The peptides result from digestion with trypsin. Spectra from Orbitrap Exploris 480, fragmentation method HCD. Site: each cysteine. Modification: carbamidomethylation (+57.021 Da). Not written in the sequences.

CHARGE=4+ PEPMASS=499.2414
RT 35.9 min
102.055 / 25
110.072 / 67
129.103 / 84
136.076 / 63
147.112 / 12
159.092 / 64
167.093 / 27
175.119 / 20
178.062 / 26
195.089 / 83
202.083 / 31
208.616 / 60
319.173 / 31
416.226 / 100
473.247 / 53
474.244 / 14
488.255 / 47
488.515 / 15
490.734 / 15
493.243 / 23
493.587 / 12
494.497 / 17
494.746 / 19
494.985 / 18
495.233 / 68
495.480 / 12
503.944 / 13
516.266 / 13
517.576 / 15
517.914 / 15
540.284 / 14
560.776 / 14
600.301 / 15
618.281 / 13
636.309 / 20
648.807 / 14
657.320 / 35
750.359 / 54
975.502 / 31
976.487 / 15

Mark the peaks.
175.119 [y1 +R] | 319.173 [y3 +GS] | 416.226 [y4 +P] | 208.616 [y4^2] | 473.247 [y5 +G] | 636.309 [y6 +Y] | 750.359 [y7 +N] | 975.502 [y9 +PK] | 488.255 [y9^2] | 600.301 [y11^2 +SH] | 657.320 [y12^2 +N] | 195.089 [b2 +GH] | 495.233 [b5 +SNV] | 648.807 [y12-NH3^2] | 167.093 [a2] | 494.985 [precursor-NH3^4] | 202.083 [internal SN] | 110.072 [imm(H)] | 136.076 [imm(Y)] | 159.092 [imm(W)]

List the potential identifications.
GHSNVWNSHPKNYGPGSR
Estimated confidence: very strong, 99%

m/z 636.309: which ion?
It is y6 at m/z 636.309: the last 6 residues (YGPGSR), charge 1+.

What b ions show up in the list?
b2 and b5.

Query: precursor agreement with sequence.
We calculate m/z 499.2399, so the error is +3.1 ppm.

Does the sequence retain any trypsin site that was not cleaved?
Cleavage did not occur after K11; the total is 1.